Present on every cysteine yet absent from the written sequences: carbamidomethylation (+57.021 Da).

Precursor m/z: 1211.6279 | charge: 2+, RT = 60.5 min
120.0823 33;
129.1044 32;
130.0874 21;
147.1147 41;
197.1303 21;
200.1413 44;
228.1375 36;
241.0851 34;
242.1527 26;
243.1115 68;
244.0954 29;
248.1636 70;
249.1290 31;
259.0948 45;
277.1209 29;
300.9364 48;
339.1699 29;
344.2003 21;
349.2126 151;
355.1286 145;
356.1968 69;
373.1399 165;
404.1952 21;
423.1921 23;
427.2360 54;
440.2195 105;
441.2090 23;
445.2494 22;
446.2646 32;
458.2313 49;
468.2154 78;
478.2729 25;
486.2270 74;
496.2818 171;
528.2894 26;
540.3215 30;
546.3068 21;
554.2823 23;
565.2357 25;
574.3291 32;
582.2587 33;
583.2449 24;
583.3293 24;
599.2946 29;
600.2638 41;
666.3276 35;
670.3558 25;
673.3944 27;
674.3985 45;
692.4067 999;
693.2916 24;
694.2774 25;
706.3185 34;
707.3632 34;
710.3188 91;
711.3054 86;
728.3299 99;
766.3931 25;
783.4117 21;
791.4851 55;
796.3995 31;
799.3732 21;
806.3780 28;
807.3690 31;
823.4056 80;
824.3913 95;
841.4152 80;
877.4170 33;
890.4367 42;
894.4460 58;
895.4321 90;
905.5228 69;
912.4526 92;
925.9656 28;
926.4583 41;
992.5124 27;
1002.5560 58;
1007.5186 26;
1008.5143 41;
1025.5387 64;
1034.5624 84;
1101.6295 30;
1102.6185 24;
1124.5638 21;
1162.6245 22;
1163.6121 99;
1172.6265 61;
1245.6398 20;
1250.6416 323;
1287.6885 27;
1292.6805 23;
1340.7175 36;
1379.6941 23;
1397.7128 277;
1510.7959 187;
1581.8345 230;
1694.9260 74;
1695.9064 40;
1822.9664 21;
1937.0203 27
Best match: EENINQLALFSEENVPVFTTK
Conf.: very high, 99%
Also possible: none in contention
Monoisotopic mass: 2421.2064 Da; Error: +14.4 ppm; Explained intensity: 78%; Bond coverage: 17 of 20; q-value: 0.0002; Taxon: Carnobacterium maltaromaticum; Observed mass: 2421.241 Da; Order not fixed by the main ion series: N14-V15, P16-V17
Fragment matches: 147.1147 is y1, 248.1636 is y2, 349.2126 is y3, 496.2818 is y4, 692.4067 is y6, 905.5228 is y8, 1034.5624 is y9, 1163.6121 is y10, 1250.6416 is y11, 1397.7128 is y12, 1510.7959 is y13, 1581.8345 is y14, 1694.9260 is y15, 1822.9664 is y16, 1937.0203 is y17, 259.0948 is b2, 373.1399 is b3, 486.2270 is b4, 600.2638 is b5, 728.3299 is b6, 841.4152 is b7, 912.4526 is b8, 1025.5387 is b9, 129.1044 is y1-H2O, 130.0874 is y1-NH3, 478.2729 is y4-H2O, 674.3985 is y6-H2O, 1379.6941 is y12-H2O, 241.0851 is b2-H2O, 355.1286 is b3-H2O, 468.2154 is b4-H2O, 582.2587 is b5-H2O, 583.2449 is b5-NH3, 710.3188 is b6-H2O, 711.3054 is b6-NH3, 823.4056 is b7-H2O, 824.3913 is b7-NH3, 894.4460 is b8-H2O, 895.4321 is b8-NH3, 1007.5186 is b9-H2O, 1008.5143 is b9-NH3, 458.2313 is a4, 197.1303 is VP internal, 200.1413 is NI-CO internal, 228.1375 is NI internal, 242.1527 is QL internal, 243.1115 is NQ internal, 244.0954 is EN internal, 344.2003 is PVF internal, 356.1968 is INQ internal, 427.2360 is NQLA internal, 440.2195 is ENVP internal, 445.2494 is PVFT internal, 120.0823 is imm(F)

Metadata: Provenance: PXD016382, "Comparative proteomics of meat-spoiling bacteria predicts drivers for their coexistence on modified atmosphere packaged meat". Sample conditions: material: bacterial cells; medium: meat simulation medium; time: exponential growth phase. Protease for the digest: trypsin. MS instrument: Q Exactive HF-X | fragmentation: HCD.